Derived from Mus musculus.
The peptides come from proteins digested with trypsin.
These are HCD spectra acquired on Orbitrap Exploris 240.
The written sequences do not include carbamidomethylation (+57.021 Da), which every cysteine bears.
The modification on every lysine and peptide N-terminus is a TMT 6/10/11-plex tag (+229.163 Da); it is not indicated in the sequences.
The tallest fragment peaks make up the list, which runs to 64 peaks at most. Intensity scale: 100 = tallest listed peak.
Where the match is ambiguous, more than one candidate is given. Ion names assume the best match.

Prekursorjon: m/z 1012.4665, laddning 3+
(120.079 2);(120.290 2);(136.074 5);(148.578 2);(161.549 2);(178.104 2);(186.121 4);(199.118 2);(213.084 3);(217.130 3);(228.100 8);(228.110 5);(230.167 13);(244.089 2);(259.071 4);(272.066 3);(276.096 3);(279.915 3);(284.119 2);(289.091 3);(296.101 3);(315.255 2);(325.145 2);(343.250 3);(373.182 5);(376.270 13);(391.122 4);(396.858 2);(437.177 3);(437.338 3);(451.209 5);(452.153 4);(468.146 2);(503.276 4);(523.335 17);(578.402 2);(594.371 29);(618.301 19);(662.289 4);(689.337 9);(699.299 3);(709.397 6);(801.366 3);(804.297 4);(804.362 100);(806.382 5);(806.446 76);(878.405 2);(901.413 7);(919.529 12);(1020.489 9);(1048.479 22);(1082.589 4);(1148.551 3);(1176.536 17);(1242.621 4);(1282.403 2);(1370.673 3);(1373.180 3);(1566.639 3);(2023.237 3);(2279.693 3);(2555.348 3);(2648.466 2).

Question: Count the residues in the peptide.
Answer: Its length is 21 residues.

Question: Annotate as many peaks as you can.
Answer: 120.079 (immonium F) | 136.074 (immonium Y) | 213.084 (internal-DP) | 230.167 (whole tag) | 244.089 (internal-EN) | 276.096 (internal-QM(ox)) | 284.119 (internal-ADP) | 289.091 (internal-QC) | 315.255 (a1) | 343.250 (b1) | 373.182 (internal-PFQ) | 376.270 (y1) | 391.122 (internal-M(ox)EN) | 437.177 (internal-CYL) | 452.153 (internal-QCY) | 503.276 (b2) | 523.335 (y2) | 594.371 (y3) | 618.301 (b3) | 689.337 (b4) | 709.397 (y4) | 804.362 (b5) | 806.446 (y5) | 901.413 (b6) | 919.529 (y6) | 1020.489 (a7) | 1048.479 (b7) | 1082.589 (y7) | 1176.536 (b8) | 1242.621 (y8) | 1370.673 (y9) | 1566.639 (b11)

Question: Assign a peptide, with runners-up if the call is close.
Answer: ICDADPFQM(ox)ENVQCYLPDAFK
Conf.: firm, 99%

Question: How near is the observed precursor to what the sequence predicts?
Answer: Theoretical m/z = 1012.4833, thus error = -16.6 ppm.

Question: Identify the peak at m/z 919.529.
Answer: The m/z 919.529 peak is y6, meaning the last 6 residues (LPDAFK), charge 1+.

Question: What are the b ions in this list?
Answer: b1, b2, b3, b4, b5, b6, b7, b8 and b11.